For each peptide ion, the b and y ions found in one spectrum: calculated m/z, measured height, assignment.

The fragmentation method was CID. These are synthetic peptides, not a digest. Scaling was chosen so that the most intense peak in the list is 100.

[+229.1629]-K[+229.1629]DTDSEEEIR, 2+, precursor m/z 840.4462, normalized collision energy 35
{288.203, 12.0} y2;
{381.685, 2.0} y6²⁺;
{417.246, 4.0} y3;
{546.288, 15.0} y4;
{547.236, 2.0} y9²⁺;
{567.806, 6.0} b6²⁺;
{587.428, 10.0} b1;
{632.327, 8.0} b7²⁺;
{675.331, 1.0} y5;
{696.848, 22.0} b8²⁺;
{702.455, 43.0} b2;
{753.390, 10.0} b9²⁺;
{762.363, 100.0} y6;
{803.503, 4.0} b3;
{877.390, 3.0} y7;
{918.530, 73.0} b4;
{978.437, 32.0} y8;
{1005.562, 1.0} b5;
{1093.464, 11.0} y9;
{1134.604, 11.0} b6;
{1263.647, 10.0} b7;
{1392.689, 26.0} b8;
{1505.774, 6.0} b9

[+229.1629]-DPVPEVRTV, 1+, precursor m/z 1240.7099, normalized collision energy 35
{474.303, 4.0} y4;
{700.399, 1.0} y6;
{767.414, 1.0} b5;
{896.520, 100.0} y8

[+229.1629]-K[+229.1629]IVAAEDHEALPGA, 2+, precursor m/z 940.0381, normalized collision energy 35
{593.366, 5.0} b7²⁺;
{661.895, 5.0} b8²⁺;
{694.352, 1.0} y7;
{726.417, 20.0} b9²⁺;
{761.935, 64.0} b10²⁺;
{799.581, 1.0} b3;
{809.379, 3.0} y8;
{818.477, 100.0} b11²⁺;
{867.004, 2.0} b12²⁺;
{870.618, 1.0} b4;
{895.514, 2.0} b13²⁺;
{1070.697, 2.0} b6;
{1185.724, 6.0} b7;
{1635.947, 1.0} b11

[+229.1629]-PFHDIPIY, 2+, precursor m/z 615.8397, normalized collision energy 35
{295.165, 2.0} y2;
{363.692, 8.0} b4²⁺;
{392.218, 48.0} y3;
{420.234, 14.0} b5²⁺;
{468.761, 29.0} b6²⁺;
{474.291, 1.0} b2;
{505.302, 3.0} y4;
{525.303, 23.0} b7²⁺;
{726.377, 11.0} b4;
{839.461, 100.0} b5

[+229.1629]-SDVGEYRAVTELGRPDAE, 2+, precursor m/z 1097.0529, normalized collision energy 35
{431.177, 2.0} y4;
{432.229, 8.0} b2;
{531.298, 1.0} b3;
{588.319, 2.0} b4;
{644.300, 1.0} y6;
{717.362, 8.0} b5;
{718.865, 3.0} b11²⁺;
{738.876, 8.0} y13²⁺;
{757.384, 9.0} y7;
{775.407, 1.0} b12²⁺;
{803.917, 2.0} b13²⁺;
{831.908, 1.0} y15²⁺;
{880.425, 2.0} b6;
{881.968, 32.0} b14²⁺;
{886.427, 2.0} y8;
{930.494, 4.0} b15²⁺;
{938.955, 4.0} y17²⁺;
{988.008, 100.0} b16²⁺;
{1023.526, 5.0} b17²⁺;
{1036.526, 2.0} b7;
{1157.580, 5.0} y11;
{1206.632, 1.0} b9;
{1436.722, 8.0} b11;
{1476.744, 5.0} y13;
{1761.877, 2.0} y16;
{1762.929, 1.0} b14

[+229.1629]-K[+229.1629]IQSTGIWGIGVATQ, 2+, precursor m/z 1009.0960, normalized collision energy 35
{475.251, 2.0} y5;
{587.428, 7.0} b1;
{588.335, 2.0} y6;
{593.882, 11.0} b7²⁺;
{645.357, 4.0} y7;
{686.921, 20.0} b8²⁺;
{700.512, 5.0} b2;
{771.974, 68.0} b10²⁺;
{800.485, 100.0} b11²⁺;
{828.571, 9.0} b3;
{831.436, 10.0} y8;
{850.019, 97.0} b12²⁺;
{885.538, 84.0} b13²⁺;
{915.603, 5.0} b4;
{936.061, 41.0} b14²⁺;
{944.520, 4.0} y9;
{1016.650, 3.0} b5;
{1073.672, 6.0} b6;
{1186.756, 32.0} b7;
{1189.621, 2.0} y12;
{1317.680, 1.0} y13;
{1372.835, 24.0} b8;
{1429.857, 10.0} b9;
{1430.764, 5.0} y14;
{1542.941, 23.0} b10;
{1599.962, 3.0} b11;
{1699.031, 3.0} b12;
{1770.068, 2.0} b13

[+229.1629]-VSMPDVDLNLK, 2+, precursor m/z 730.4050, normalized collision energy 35
{260.197, 6.0} y2;
{301.679, 5.0} y5²⁺;
{329.239, 11.0} b1;
{351.213, 1.0} y6²⁺;
{374.240, 9.0} y3;
{408.727, 1.0} y7²⁺;
{416.271, 16.0} b2;
{457.253, 7.0} y8²⁺;
{487.324, 43.0} y4;
{547.311, 52.0} b3;
{566.289, 2.0} y10²⁺;
{602.351, 15.0} y5;
{644.364, 49.0} b4;
{701.419, 68.0} y6;
{759.391, 59.0} b5;
{816.446, 6.0} y7;
{858.459, 36.0} b6;
{913.499, 17.0} y8;
{973.486, 100.0} b7;
{1044.539, 8.0} y9;
{1086.570, 26.0} b8;
{1131.571, 16.0} y10;
{1200.613, 29.0} b9;
{1313.697, 17.0} b10

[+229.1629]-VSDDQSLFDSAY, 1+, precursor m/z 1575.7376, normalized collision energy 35
{531.298, 10.0} b3;
{646.325, 28.0} b4;
{774.383, 9.0} b5;
{861.415, 13.0} b6;
{974.499, 17.0} b7;
{1121.568, 20.0} b8;
{1236.595, 100.0} b9;
{1323.627, 19.0} b10;
{1394.664, 32.0} b11

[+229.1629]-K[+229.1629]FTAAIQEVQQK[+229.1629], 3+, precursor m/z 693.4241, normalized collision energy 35
{316.700, 2.0} y3²⁺;
{366.234, 1.0} y4²⁺;
{367.752, 1.0} b2²⁺;
{376.276, 22.0} y1;
{418.276, 3.0} b3²⁺;
{453.794, 9.0} b4²⁺;
{489.313, 31.0} b5²⁺;
{494.785, 2.0} y6²⁺;
{504.334, 26.0} y2;
{545.855, 42.0} b6²⁺;
{551.327, 1.0} y7²⁺;
{587.428, 1.0} b1;
{609.884, 51.0} b7²⁺;
{632.393, 43.0} y3;
{672.888, 4.0} y10²⁺;
{674.405, 100.0} b8²⁺;
{723.940, 61.0} b9²⁺;
{731.461, 22.0} y4;
{787.969, 40.0} b10²⁺;
{851.998, 25.0} b11²⁺;
{860.504, 17.0} y5;
{906.581, 2.0} b4;
{977.618, 6.0} b5;
{988.562, 13.0} y6;
{1090.703, 8.0} b6;
{1101.646, 3.0} y7;
{1218.761, 2.0} b7;
{1347.804, 2.0} b8;
{1446.872, 3.0} b9